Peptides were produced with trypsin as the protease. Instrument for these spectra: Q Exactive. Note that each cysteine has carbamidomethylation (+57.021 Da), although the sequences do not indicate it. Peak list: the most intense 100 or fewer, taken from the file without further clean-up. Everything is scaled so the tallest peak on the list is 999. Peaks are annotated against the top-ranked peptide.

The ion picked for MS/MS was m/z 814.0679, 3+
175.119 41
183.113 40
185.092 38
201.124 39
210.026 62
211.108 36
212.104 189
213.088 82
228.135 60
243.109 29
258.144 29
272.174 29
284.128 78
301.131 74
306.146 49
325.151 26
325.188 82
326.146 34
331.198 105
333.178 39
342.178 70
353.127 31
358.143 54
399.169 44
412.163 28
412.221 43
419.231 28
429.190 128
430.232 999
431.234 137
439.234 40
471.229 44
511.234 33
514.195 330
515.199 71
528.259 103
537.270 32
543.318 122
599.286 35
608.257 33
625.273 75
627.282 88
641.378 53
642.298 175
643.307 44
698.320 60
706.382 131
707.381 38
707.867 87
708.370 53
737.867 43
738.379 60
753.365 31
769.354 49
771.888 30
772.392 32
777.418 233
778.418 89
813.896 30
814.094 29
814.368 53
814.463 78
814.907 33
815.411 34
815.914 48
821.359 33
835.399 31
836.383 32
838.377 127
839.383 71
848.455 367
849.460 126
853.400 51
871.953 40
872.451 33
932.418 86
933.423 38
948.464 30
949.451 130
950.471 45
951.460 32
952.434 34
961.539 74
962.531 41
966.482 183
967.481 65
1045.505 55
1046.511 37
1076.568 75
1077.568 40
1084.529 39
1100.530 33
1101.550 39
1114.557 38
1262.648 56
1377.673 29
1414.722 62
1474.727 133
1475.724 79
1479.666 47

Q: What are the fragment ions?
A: 185.092 = int(PD-CO), 212.104 = int(NP), 213.088 = int(PD), 228.135 = int(QV), 243.109 = int(NQ), 258.144 = y(2)-H2O, 284.128 = int(PGE), 301.131 = b(2), 306.146 = int(AAY), 325.188 = int(PNL), 326.146 = int(NPN), 333.178 = y(3), 342.178 = int(NQV), 399.169 = int(PDW), 412.163 = b(3)-NH3, 412.221 = y(4)-H2O, 419.231 = int(IAAY), 429.190 = b(3), 430.232 = y(4), 431.234 = int(YIPG), 439.234 = int(QVNP), 511.234 = b(4)-NH3, 514.195 = int(PDWD), 515.199 = int(PDWD) isotope, 528.259 = b(4), 537.270 = int(PNLPD), 543.318 = y(5), 625.273 = b(5)-NH3, 627.282 = int(PDWDI), 642.298 = b(5), 643.307 = b(5) isotope, 698.320 = int(PDWDIA), 706.382 = y(6), 707.381 = y(6) isotope, 737.867 = y(13)²⁺, 777.418 = y(7), 778.418 = y(7) isotope, 848.455 = y(8), 849.460 = y(8) isotope, 853.400 = b(7), 949.451 = b(8)-NH3, 961.539 = y(9), 966.482 = b(8), 967.481 = b(8) isotope, 1076.568 = y(10), 1077.568 = y(10) isotope, 1262.648 = y(11), 1377.673 = y(12), 1474.727 = y(13), 1475.724 = y(13) isotope, 1479.666 = b(12)

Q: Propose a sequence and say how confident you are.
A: WNQVNPNLPDWDIAAYIPGEK
Probability correct: 99%